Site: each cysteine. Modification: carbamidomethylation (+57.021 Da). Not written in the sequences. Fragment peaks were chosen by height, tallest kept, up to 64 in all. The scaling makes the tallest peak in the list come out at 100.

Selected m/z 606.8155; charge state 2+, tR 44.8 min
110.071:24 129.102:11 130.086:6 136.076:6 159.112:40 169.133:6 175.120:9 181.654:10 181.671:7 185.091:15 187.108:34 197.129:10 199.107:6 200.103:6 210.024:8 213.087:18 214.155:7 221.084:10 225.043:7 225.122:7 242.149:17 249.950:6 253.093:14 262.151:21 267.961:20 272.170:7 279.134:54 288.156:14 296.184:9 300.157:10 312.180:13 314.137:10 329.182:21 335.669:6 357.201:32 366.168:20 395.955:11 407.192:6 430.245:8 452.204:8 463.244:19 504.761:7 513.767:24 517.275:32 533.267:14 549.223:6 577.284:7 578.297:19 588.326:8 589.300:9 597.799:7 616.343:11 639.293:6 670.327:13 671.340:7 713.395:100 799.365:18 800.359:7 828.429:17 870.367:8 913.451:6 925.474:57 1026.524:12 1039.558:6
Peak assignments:
m/z 175.120: y1
m/z 272.170: y2
m/z 430.245: y4
m/z 517.275: y5
m/z 616.343: y6
m/z 713.395: y7
m/z 357.201: y7^2+
m/z 828.429: y8
m/z 925.474: y9
m/z 463.244: y9^2+
m/z 1026.524: y10
m/z 513.767: y10^2+
m/z 187.108: b2
m/z 288.156: b3
m/z 300.157: y6-NH3^2+
m/z 504.761: y10-H2O^2+
m/z 159.112: a2
m/z 169.133: int PV-CO
m/z 185.091: int PD-CO
m/z 197.129: int PV
m/z 199.107: int TP
m/z 213.087: int PD
m/z 314.137: int TPD
Peptide: SVTPDPVSGTPR - secure
Modifications: none | Chemical formula: C51H85N15O19 | Calculated mass: 1211.6146 Da | Intensity explained: 51% | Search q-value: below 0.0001

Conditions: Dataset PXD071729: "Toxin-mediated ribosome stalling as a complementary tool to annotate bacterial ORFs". Taxonomy: Mycobacterium tuberculosis H37Rv. The peptides come from proteins digested with trypsin. Measured on Orbitrap Eclipse.